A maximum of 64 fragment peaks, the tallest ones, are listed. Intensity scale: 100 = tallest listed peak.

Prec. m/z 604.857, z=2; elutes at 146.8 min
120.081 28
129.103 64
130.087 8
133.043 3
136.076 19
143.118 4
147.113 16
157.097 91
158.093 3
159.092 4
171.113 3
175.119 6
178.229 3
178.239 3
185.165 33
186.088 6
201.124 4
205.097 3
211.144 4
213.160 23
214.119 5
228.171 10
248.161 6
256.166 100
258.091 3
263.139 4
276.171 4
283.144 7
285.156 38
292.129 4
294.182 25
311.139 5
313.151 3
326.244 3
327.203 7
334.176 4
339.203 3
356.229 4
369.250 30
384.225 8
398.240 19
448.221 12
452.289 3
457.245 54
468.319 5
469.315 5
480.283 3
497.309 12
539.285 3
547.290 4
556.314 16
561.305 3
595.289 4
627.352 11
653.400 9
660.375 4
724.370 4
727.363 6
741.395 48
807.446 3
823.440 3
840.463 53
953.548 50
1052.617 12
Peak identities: y1 +K = 147.113, y2 +F = 294.182, y3 +Y = 457.245, y4 +V = 556.314, y5 +A = 627.352, y6 +N = 741.395, y7 +V = 840.463, y8 +L = 953.548, y9 +V = 1052.617, b1 +[Carbamyl]-L = 157.097, b2 +V = 256.166, b3 +L = 369.250, b4 +V = 468.319, b6 +NA = 653.400, y1-17 = 130.087, y2-18 = 276.171, y4-17 = 539.285, y6-17 = 724.370, y7-17 = 823.440, a1 = 129.103, a2 = 228.171, int AV-28 = 143.118, int NA-28 = 158.093, int AV = 171.113, int VL-28 = 185.165, int NA = 186.088, int VL = 213.160, int VN = 214.119, int VY = 263.139, int YF-28 = 283.144, int VNA = 285.156, int YF = 311.139, int LVN = 327.203, int AVY = 334.176, int VNAV = 384.225, int LVNA = 398.240, int NAVY = 448.221, Imm-F = 120.081, Imm-Y = 136.076
Match: [Carbamyl]-LVLVNAVYFK
Confidence: 90%
Modified residues: carbamylation on the N-terminus | Elemental formula: C59H93N13O14 | Backbone bonds with an ion: 9 of 9 | Precursor neutral mass: 1207.699 Da | Order not fixed by the main ion series: none

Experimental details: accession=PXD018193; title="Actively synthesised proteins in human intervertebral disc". Sample: Homo sapiens. Recorded for this sample: material: nucleus pulposus; treatment: ex vivo explant culture with heavy arginine and lysine in hypoxia (1% oxygen); time: 7 days; medium: arginine- and lysine-free alpha-MEM with 10% dialysed FBS, Arg6 and Lys4. Digestion: trypsin. Fragmentation by HCD; spectra measured on Orbitrap Fusion Lumos.